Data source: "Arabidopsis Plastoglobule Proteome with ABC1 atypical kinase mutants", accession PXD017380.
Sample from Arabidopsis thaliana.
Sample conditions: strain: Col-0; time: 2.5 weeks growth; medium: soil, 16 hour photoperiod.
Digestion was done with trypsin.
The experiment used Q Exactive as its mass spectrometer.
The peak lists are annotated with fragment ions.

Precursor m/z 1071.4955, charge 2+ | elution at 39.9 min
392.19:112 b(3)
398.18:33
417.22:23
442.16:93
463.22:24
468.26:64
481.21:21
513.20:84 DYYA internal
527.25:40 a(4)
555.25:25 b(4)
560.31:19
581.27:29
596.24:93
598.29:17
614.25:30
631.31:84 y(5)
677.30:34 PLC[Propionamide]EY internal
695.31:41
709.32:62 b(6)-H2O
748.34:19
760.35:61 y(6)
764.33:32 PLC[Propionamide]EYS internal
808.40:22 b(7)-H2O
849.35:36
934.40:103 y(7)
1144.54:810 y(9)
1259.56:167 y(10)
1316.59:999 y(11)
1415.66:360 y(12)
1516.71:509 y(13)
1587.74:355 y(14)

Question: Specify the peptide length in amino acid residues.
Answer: It has 18 residues.

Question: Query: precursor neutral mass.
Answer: Neutral mass: 2140.976 Da; formula: (m/z − 1.00728) × 2.

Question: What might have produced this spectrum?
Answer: IDYYATVGDPLC[Propionamide]EYSYAK (fairly confident, 90%)

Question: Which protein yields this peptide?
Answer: Photosynthetic NDH subunit of lumenal location 4, chloroplastic (PNSL4, Q9SCY3), residues 76 to 93.

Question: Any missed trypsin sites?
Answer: Missed sites: 0.

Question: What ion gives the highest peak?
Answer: It is y(11) at m/z 1316.59: the last 11 residues (GDPLCEYSYAK), charge 1+.

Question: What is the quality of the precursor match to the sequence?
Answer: Error +4.7 ppm vs. calculated m/z 1071.4904.